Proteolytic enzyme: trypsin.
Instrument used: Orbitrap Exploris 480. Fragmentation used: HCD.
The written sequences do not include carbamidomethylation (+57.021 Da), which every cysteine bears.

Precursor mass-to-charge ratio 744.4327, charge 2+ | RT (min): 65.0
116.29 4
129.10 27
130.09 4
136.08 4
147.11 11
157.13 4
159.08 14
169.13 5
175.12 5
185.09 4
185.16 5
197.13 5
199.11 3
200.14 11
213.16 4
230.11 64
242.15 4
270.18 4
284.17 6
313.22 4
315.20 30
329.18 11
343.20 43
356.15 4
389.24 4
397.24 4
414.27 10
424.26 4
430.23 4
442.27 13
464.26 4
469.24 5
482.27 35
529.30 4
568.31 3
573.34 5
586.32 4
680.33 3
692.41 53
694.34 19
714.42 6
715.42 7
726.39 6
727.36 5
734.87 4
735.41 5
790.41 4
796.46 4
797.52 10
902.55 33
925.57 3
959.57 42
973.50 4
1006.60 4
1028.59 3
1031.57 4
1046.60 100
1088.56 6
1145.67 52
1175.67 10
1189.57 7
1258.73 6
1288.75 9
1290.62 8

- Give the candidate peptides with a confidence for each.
  1) TGAIVSGPIPLPTHK (confidence 99%)

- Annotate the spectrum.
  y1-H2O 129.10
y1-NH3 130.09
y1 147.11
b2 159.08
int. IV-CO 185.16
int. PT 199.11
int. IV 213.16
b3 230.11
int. GAI 242.15
a4 315.20
b4 343.20
a5 414.27
b5-H2O 424.26
b5 442.27
y4-H2O 464.26
y4 482.27
b6 529.30
b7-H2O 568.31
y11²⁺ 573.34
b7 586.32
y6 692.41
b9 796.46
y8 902.55
y9 959.57
b11 1006.60
y10-H2O 1028.59
y10 1046.60
y11 1145.67